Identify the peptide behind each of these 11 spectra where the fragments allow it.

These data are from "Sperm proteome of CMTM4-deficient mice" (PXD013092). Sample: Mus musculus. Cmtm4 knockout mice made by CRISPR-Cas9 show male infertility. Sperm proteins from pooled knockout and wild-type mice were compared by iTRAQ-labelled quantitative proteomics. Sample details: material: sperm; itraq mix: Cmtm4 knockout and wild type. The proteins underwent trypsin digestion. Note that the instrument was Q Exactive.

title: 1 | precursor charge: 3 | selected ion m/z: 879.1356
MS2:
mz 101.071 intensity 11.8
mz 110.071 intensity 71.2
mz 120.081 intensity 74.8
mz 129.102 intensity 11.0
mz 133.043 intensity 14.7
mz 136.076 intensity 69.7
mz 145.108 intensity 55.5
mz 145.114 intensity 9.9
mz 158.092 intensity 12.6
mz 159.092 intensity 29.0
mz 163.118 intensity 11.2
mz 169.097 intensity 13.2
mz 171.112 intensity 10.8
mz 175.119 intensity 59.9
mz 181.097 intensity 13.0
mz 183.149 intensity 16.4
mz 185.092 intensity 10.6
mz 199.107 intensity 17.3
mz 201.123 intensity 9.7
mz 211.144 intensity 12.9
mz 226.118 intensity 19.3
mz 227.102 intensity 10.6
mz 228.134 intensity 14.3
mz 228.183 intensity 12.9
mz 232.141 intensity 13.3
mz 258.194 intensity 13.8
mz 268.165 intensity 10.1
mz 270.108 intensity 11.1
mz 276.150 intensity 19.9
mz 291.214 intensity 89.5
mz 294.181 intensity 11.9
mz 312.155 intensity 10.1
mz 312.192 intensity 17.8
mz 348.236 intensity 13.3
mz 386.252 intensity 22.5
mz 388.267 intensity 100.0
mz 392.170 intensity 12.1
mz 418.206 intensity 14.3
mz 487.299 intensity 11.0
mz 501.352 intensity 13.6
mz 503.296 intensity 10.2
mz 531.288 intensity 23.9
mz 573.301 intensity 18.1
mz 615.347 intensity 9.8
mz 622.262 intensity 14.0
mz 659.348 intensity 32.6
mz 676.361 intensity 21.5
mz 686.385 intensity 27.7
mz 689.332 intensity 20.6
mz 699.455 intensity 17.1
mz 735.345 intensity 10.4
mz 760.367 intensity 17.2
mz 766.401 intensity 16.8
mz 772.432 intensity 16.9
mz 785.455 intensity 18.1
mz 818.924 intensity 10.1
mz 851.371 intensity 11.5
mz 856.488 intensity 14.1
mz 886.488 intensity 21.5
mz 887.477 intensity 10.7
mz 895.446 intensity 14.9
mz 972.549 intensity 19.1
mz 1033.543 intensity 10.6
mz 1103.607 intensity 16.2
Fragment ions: 175.119 [y1] | 676.361 [y6] | 258.194 [b1] | 573.301 [b4] | 686.385 [b5] | 785.455 [b6] | 856.488 [b7] | 158.092 [y1-NH3] | 268.165 [int PAV] | 101.071 [immonium Q] | 110.071 [immonium H] | 145.108 [whole tag]
Interpretation: [+144.1021]-LEGELVAHEPAVQNVLDTAESLR selected as M+1
Confidence in the match: weak

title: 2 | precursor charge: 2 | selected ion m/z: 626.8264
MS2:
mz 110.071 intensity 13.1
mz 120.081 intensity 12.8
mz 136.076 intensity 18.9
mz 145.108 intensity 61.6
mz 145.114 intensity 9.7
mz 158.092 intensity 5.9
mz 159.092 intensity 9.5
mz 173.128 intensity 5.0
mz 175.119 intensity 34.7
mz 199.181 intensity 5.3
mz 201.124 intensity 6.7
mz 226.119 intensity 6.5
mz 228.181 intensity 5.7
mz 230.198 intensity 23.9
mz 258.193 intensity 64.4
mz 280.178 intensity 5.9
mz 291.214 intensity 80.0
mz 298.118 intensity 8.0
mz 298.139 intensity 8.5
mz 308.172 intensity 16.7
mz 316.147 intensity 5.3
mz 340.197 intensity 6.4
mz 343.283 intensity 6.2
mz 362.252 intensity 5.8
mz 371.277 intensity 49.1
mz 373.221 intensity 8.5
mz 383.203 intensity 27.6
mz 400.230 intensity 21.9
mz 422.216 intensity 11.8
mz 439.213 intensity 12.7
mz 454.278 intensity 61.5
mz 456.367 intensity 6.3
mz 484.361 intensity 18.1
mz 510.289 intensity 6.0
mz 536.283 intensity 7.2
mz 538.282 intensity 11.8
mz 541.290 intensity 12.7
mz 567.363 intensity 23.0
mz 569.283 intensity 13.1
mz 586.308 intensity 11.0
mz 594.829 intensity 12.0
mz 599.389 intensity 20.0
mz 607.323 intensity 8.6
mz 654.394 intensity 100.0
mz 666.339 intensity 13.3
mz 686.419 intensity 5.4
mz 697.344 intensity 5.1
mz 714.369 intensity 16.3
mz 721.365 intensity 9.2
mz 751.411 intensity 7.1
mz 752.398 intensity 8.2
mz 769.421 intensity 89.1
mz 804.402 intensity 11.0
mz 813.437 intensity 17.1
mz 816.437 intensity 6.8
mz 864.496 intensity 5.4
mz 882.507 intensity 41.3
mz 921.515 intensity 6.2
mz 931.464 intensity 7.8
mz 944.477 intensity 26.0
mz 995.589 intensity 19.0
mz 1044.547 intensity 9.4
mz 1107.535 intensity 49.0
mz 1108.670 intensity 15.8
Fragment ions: 175.119 [y1] | 400.230 [y4] | 586.308 [y5] | 714.369 [y6] | 813.437 [y7] | 944.477 [y8] | 308.172 [b1] | 439.213 [b2] | 538.282 [b3] | 666.339 [b4] | 158.092 [y1-NH3] | 383.203 [y4-NH3] | 569.283 [y5-NH3] | 697.344 [y6-NH3] | 931.464 [b6-H2O] | 280.178 [a1] | 510.289 [a3] | 226.119 [int PGA] | 136.076 [immonium Y] | 159.092 [immonium W] | 145.108 [whole tag]
Interpretation: [+144.1021]-YMVQWPGAR selected as M+1
Confidence in the match: very strong
Stretches of unproven order: P6-A8

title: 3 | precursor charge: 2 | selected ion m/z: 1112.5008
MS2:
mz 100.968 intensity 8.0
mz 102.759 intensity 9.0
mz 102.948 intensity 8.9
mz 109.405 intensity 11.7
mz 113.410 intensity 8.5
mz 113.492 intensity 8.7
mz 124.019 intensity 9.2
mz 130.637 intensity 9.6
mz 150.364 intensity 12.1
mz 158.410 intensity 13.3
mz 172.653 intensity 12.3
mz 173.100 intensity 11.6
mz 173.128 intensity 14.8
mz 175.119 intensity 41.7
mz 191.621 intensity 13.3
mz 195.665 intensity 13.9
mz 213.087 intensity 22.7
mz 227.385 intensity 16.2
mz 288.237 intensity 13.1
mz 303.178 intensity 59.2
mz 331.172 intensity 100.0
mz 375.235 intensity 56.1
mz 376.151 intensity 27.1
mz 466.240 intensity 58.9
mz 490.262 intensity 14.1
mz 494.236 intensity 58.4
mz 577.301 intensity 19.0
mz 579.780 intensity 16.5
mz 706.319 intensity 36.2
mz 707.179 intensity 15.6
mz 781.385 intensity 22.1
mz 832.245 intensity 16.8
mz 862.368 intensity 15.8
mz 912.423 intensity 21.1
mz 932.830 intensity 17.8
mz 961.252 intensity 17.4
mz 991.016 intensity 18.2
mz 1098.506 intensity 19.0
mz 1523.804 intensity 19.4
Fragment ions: 175.119 [y1] | 375.235 [y3] | 490.262 [y4] | 577.301 [y5] | 781.385 [y7] | 912.423 [y8] | 1098.506 [y9] | 331.172 [b2] | 494.236 [b3] | 706.319 [b5] | 303.178 [a2] | 466.240 [a3] | 213.087 [int PD] | 376.151 [int YPD]
Interpretation: [+144.1021]-GEYPDYQQWMGFSDSIR selected as M+1
Confidence in the match: very strong
Stretches of unproven order: G1-E2, P4-D5, Y6-Q8, G11-F12, S15-I16

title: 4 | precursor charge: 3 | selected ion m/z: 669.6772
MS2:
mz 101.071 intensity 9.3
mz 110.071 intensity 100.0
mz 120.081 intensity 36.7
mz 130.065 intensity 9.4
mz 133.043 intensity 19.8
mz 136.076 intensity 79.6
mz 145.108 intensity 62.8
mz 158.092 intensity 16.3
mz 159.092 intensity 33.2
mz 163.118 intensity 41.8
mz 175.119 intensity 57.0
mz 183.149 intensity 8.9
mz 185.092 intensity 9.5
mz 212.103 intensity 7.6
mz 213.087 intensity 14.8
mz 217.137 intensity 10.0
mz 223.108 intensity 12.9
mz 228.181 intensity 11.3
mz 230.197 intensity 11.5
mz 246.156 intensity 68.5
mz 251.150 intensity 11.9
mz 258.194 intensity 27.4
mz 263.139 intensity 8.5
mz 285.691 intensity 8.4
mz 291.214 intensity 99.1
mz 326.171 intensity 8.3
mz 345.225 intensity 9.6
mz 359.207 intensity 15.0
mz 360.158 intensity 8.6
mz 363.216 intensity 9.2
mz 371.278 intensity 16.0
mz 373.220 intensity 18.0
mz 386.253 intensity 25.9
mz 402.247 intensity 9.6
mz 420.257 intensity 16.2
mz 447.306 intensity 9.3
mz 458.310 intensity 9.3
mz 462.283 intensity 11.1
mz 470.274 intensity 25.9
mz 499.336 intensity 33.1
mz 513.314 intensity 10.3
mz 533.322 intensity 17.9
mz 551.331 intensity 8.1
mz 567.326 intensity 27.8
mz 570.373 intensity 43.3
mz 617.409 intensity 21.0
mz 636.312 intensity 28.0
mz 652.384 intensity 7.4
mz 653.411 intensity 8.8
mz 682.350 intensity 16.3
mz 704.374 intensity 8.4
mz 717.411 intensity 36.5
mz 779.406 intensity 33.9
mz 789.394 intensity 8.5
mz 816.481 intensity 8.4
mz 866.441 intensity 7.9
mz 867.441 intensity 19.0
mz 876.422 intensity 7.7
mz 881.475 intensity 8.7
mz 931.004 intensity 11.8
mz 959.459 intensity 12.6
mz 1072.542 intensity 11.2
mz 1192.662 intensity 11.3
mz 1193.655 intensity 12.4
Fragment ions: 291.214 [y1] | 420.257 [y2] | 567.326 [y3] | 682.350 [y4] | 779.406 [y5] | 866.441 [y6] | 258.194 [b1] | 386.253 [b2] | 499.336 [b3] | 570.373 [b4] | 717.411 [b5] | 816.481 [b6] | 402.247 [y2-H2O] | 653.411 [b5-CH4SO] | 230.197 [a1] | 360.158 [int PDF] | 101.071 [immonium Q] | 120.081 [immonium F] | 133.043 [immonium C(cam)] | 136.076 [immonium Y] | 145.108 [whole tag] | 867.441 [y6 iso1]
Interpretation: [+144.1021]-IQLAM[+15.9949]VC[+57.0215]YSPDFEK[+144.1021] selected as M+2
Confidence in the match: very strong
Stretches of unproven order: C7-Y8

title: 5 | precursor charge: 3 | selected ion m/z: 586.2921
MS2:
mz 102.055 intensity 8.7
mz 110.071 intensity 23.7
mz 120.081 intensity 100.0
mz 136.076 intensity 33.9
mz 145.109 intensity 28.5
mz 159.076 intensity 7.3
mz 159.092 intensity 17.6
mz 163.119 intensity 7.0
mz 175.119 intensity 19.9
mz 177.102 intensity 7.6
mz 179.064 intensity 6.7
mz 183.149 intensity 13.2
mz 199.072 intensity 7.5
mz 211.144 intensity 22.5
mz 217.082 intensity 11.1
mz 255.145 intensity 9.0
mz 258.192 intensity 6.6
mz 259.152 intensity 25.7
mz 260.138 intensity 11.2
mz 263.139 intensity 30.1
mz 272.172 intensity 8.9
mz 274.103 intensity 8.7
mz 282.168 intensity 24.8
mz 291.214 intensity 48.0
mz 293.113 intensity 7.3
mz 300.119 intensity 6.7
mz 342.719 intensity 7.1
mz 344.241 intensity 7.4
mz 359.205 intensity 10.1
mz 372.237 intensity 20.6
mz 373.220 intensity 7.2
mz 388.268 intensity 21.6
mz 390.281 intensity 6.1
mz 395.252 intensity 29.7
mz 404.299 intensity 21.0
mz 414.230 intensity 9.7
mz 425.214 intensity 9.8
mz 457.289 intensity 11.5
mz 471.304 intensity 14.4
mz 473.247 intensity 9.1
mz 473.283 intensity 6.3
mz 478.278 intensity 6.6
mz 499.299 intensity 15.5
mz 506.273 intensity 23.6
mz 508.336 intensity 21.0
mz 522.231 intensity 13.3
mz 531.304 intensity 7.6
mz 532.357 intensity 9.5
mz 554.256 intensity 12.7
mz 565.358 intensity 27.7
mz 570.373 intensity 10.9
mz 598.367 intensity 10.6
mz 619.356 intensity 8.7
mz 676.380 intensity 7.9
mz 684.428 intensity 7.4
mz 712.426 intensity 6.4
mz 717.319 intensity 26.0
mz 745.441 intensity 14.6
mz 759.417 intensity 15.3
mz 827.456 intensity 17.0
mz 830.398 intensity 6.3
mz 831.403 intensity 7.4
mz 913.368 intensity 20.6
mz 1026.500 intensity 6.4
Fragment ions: 175.119 [y1] | 272.172 [y2] | 499.299 [y4] | 598.367 [y5] | 745.441 [y6] | 373.220 [y6++] | 260.138 [b1] | 522.231 [b3] | 913.368 [b6] | 255.145 [y2-NH3] | 102.055 [immonium E] | 120.081 [immonium F] | 145.109 [whole tag]
Interpretation: [+144.1021]-N[+0.9840]FDFEDVFVNIPR
Confidence in the match: strong
Stretches of unproven order: F2-D3, F4-D6, N10-I11

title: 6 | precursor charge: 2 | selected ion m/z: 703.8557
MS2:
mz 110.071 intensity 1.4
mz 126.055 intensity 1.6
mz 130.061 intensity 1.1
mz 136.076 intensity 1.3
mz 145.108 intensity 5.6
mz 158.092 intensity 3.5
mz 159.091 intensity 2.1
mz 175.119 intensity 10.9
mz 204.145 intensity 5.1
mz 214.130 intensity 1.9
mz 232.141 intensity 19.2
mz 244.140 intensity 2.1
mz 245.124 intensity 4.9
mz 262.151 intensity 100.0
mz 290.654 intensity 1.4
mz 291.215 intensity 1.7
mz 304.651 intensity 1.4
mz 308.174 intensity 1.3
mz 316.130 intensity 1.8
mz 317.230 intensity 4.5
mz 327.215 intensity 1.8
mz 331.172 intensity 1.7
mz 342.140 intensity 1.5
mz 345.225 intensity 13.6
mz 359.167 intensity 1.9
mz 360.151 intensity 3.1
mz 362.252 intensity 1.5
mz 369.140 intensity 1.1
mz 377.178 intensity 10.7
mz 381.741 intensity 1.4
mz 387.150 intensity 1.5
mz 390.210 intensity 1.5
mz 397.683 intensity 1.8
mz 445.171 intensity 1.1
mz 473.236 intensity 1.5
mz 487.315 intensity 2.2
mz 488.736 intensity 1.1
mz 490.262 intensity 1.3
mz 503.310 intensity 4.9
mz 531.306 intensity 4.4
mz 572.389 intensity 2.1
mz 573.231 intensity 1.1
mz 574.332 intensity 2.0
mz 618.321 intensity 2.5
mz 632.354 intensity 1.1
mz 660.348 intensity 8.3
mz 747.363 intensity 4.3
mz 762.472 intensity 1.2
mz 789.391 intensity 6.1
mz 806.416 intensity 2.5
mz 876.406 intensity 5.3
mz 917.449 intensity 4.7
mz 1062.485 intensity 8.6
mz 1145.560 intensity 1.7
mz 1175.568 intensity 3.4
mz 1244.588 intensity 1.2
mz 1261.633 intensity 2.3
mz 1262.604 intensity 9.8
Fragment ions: 175.119 [y1] | 262.151 [y2] | 377.178 [y3] | 490.262 [y4] | 618.321 [y5] | 747.363 [y6] | 876.406 [y7] | 1062.485 [y8] | 1175.568 [y9] | 232.141 [b1] | 345.225 [b2] | 531.306 [b3] | 660.348 [b4] | 789.391 [b5] | 917.449 [b6] | 1145.560 [b8] | 158.092 [y1-NH3] | 244.140 [y2-H2O] | 245.124 [y2-NH3] | 359.167 [y3-H2O] | 360.151 [y3-NH3] | 473.236 [y4-NH3] | 327.215 [b2-H2O] | 204.145 [a1] | 317.230 [a2] | 503.310 [a3] | 632.354 [a4] | 316.130 [int WE] | 369.140 [int EEQ-H2O] | 387.150 [int EEQ] | 445.171 [int WEE] | 573.231 [int WEEQ] | 159.091 [immonium W] | 145.108 [whole tag]
Interpretation: [+144.1021]-SIWEEQIN[+0.9840]SR
Confidence in the match: very strong
Stretches of unproven order: none

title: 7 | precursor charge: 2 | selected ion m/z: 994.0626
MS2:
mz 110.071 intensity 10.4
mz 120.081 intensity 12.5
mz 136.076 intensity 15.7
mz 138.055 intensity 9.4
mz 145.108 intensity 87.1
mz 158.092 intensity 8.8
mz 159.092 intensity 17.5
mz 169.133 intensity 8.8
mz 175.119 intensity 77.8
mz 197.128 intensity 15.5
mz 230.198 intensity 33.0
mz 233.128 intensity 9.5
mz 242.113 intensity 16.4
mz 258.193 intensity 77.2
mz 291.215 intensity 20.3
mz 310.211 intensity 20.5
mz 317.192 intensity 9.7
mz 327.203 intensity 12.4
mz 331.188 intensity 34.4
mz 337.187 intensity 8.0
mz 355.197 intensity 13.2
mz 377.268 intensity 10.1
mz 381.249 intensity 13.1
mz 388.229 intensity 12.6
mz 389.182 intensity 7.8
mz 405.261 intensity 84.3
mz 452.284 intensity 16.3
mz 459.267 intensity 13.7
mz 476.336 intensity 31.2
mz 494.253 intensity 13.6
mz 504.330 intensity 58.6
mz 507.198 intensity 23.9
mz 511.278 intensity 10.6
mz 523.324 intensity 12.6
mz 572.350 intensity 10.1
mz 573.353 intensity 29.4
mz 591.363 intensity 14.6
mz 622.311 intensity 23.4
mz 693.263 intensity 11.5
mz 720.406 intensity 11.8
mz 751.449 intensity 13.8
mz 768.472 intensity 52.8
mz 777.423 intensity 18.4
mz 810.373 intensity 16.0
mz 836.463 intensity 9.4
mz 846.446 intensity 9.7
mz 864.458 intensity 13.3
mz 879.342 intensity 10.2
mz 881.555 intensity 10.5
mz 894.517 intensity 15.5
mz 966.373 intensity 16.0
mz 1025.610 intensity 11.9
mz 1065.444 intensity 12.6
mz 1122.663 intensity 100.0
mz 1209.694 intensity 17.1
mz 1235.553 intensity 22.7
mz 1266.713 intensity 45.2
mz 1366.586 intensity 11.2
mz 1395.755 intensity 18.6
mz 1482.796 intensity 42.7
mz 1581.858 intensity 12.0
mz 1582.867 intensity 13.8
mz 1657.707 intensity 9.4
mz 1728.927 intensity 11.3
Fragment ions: 175.119 [y1] | 317.192 [y3] | 388.229 [y4] | 459.267 [y5] | 572.350 [y6] | 768.472 [y8] | 881.555 [y9] | 1025.610 [y11] | 1122.663 [y12] | 1209.694 [y13] | 1266.713 [y14] | 1395.755 [y15] | 1482.796 [y16] | 1581.858 [y17] | 1728.927 [y18] | 258.193 [b1] | 405.261 [b2] | 504.330 [b3] | 591.363 [b4] | 720.406 [b5] | 777.423 [b6] | 864.458 [b7] | 158.092 [y1-NH3] | 751.449 [y8-NH3] | 573.353 [b4-H2O] | 846.446 [b7-H2O] | 230.198 [a1] | 377.268 [a2] | 476.336 [a3] | 836.463 [a7] | 169.133 [int PV-CO] | 197.128 [int PV] | 242.113 [int GSP] | 310.211 [int LPV] | 327.203 [int LAAA] | 355.197 [int PGSL] | 381.249 [int PVLA] | 452.284 [int PVLAA] | 523.324 [int PVLAAA] | 120.081 [immonium F] | 145.108 [whole tag] | 1582.867 [y17 iso1]
Interpretation: [+144.1021]-LFVSEGSPGSLPVLAAAAR selected as M+1
Confidence in the match: very strong
Stretches of unproven order: G9-S10, P12-V13

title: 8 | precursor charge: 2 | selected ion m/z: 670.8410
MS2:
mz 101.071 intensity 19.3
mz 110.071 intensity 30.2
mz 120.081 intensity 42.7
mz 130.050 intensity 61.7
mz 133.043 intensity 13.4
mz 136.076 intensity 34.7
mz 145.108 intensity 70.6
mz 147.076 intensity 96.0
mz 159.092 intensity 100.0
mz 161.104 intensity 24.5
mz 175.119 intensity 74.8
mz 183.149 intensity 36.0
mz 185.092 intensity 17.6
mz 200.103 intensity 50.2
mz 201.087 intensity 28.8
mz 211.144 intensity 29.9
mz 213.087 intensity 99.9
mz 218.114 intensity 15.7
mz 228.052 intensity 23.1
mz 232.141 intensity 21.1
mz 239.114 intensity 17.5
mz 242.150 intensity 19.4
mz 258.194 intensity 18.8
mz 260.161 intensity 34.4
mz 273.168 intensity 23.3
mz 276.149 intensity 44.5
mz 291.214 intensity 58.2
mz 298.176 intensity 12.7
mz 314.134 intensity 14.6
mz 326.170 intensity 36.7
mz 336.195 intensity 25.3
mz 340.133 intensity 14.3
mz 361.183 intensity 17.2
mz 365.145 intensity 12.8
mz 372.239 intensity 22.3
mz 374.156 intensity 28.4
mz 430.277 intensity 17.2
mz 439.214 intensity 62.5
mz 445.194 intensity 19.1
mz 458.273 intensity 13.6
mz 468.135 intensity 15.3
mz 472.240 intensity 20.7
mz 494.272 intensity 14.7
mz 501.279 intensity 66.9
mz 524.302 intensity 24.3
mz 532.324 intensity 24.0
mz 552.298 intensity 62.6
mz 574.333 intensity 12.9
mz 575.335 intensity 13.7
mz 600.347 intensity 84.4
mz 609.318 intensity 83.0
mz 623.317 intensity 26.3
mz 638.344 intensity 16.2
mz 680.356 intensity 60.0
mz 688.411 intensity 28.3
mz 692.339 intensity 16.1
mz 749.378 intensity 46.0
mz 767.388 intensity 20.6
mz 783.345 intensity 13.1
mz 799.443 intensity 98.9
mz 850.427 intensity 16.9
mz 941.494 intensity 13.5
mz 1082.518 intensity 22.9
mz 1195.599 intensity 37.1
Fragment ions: 147.076 [y1] | 260.161 [y2] | 472.240 [y4] | 276.149 [b1] | 439.214 [b2] | 552.298 [b3] | 609.318 [b4] | 680.356 [b5] | 767.388 [b6] | 130.050 [y1-NH3] | 242.150 [y2-H2O] | 749.378 [b6-H2O] | 850.427 [b7-H2O] | 524.302 [a3] | 314.134 [int TPD] | 326.170 [int PDL] | 101.071 [immonium Q] | 136.076 [immonium Y] | 145.108 [whole tag]
Interpretation: [+144.1021]-MYLGASTPDLQ selected as M+1
Confidence in the match: very strong
Stretches of unproven order: P8-D9

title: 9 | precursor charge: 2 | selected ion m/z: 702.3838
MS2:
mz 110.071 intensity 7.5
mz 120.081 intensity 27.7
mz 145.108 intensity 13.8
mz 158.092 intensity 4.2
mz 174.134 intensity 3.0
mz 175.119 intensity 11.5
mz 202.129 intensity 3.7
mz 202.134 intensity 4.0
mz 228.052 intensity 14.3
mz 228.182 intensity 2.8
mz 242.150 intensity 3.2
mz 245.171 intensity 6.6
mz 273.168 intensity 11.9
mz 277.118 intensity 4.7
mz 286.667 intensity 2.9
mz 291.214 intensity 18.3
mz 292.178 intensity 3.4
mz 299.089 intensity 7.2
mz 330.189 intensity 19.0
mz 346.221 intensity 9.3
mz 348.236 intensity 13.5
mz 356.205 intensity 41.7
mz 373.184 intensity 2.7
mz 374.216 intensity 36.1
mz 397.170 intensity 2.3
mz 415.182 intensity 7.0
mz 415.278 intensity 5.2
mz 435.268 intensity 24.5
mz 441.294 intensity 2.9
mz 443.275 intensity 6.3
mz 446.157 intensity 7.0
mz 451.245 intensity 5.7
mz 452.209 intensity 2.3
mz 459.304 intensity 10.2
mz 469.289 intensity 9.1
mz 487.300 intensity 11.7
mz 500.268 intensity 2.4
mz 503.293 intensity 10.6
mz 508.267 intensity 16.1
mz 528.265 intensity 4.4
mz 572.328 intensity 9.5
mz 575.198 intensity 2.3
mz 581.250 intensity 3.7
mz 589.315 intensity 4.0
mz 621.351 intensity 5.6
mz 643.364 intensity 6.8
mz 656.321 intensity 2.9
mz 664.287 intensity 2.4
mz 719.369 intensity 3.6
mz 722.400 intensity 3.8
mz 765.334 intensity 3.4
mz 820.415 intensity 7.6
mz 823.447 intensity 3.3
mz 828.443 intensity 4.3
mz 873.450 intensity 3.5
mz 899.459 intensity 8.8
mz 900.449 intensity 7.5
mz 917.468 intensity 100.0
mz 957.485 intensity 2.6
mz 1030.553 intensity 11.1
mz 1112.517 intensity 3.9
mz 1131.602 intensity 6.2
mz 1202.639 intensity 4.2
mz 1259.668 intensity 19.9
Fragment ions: 175.119 [y1] | 503.293 [y4] | 719.369 [y6] | 820.415 [y7] | 917.468 [y8] | 1030.553 [y9] | 1131.602 [y10] | 1202.639 [y11] | 202.129 [b1] | 273.168 [b2] | 374.216 [b3] | 487.300 [b4] | 158.092 [y1-NH3] | 373.184 [y3-NH3] | 899.459 [y8-H2O] | 900.449 [y8-NH3] | 356.205 [b3-H2O] | 469.289 [b4-H2O] | 174.134 [a1] | 245.171 [a2] | 346.221 [a3] | 459.304 [a4] | 242.150 [int LQ] | 415.182 [int PTSE] | 528.265 [int PTSEL] | 656.321 [int PTSELQ] | 145.108 [whole tag]
Interpretation: [+144.1021]-GATIPTSELQSR
Confidence in the match: very strong
Stretches of unproven order: S7-E8, L9-S11

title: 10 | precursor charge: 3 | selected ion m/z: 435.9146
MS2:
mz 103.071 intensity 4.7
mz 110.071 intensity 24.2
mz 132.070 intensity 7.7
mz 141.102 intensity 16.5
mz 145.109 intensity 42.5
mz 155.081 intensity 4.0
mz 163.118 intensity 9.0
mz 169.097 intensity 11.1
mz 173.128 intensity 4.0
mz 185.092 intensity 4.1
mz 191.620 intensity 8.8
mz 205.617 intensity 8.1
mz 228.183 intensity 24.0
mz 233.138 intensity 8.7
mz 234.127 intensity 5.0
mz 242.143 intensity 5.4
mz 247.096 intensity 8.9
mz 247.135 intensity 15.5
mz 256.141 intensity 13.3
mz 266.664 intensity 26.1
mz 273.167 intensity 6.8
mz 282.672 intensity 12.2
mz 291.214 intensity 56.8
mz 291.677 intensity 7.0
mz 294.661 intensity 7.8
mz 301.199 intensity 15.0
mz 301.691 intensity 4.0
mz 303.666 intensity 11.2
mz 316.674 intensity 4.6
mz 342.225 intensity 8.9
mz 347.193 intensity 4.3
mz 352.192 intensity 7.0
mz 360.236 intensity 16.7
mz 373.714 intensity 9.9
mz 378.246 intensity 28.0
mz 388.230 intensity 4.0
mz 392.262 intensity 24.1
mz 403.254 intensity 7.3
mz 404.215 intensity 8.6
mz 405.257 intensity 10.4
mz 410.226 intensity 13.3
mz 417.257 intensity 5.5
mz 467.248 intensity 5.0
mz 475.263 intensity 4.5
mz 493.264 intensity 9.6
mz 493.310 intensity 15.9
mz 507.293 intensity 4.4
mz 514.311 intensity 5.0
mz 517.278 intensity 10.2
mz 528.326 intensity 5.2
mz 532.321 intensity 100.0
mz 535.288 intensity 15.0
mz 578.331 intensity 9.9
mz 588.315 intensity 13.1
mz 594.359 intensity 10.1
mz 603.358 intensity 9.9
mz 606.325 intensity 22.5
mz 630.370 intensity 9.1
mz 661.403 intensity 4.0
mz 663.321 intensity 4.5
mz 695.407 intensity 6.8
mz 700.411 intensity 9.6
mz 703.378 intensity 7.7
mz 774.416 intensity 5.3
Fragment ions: 291.214 [y1] | 392.262 [y2] | 493.310 [y3] | 594.359 [y4] | 695.407 [y5] | 273.167 [b1] | 410.226 [b2] | 205.617 [b2++] | 256.141 [b3++] | 493.264 [b3-H2O] | 247.135 [b3-H2O++] | 347.193 [b5-H2O++] | 110.071 [immonium H] | 145.109 [whole tag]
Interpretation: [+144.1021]-QHTVTTTTK[+144.1021] selected as M+1
Confidence in the match: strong
Stretches of unproven order: none

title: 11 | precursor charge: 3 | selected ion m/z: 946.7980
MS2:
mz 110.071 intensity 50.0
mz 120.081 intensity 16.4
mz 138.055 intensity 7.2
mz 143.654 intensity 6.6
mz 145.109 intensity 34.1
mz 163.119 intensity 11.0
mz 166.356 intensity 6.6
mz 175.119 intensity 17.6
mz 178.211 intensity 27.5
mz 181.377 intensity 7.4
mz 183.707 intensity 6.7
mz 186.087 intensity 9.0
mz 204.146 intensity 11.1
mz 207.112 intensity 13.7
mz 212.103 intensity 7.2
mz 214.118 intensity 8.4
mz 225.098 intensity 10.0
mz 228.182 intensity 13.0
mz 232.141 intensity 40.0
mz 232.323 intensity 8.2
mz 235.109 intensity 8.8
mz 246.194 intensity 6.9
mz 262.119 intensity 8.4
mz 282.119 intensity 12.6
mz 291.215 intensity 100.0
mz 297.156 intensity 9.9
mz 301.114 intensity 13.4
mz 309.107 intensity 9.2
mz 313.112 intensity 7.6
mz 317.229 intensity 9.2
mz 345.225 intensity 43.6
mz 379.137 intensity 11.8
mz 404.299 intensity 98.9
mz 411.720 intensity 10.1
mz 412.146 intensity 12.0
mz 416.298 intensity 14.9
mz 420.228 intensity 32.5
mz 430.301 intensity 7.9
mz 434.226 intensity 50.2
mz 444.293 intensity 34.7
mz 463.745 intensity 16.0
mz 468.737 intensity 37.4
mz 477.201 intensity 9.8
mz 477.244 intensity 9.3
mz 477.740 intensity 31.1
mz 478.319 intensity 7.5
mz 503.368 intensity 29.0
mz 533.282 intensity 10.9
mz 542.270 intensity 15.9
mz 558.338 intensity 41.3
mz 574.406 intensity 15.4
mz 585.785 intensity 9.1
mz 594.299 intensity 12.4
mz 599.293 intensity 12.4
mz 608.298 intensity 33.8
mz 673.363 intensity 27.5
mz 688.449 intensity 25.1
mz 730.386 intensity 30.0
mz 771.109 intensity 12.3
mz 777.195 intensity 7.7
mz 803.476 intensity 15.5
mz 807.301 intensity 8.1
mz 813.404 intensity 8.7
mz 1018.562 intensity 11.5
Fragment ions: 291.215 [y1] | 404.299 [y2] | 503.368 [y3] | 574.406 [y4] | 688.449 [y5] | 803.476 [y6] | 1018.562 [y8] | 232.141 [b1] | 345.225 [b2] | 444.293 [b3] | 558.338 [b4] | 673.363 [b5] | 730.386 [b6] | 434.226 [b7++] | 477.740 [b8++] | 608.298 [b10++] | 468.737 [b8-H2O++] | 542.270 [b9-H2O++] | 599.293 [b10-H2O++] | 204.146 [a1] | 317.229 [a2] | 416.298 [a3] | 186.087 [int NA] | 207.112 [int SF-CO] | 214.118 [int VN] | 225.098 [int HS] | 235.109 [int SF] | 262.119 [int FN] | 282.119 [int GHS] | 301.114 [int DNA] | 110.071 [immonium H] | 120.081 [immonium F] | 145.109 [whole tag]
Interpretation: [+144.1021]-SIVNN[+0.9840]GHSFNVEFDDSQDNAVLK[+144.1021]
Confidence in the match: very strong
Stretches of unproven order: F9-N10, V11-D15, S16-Q17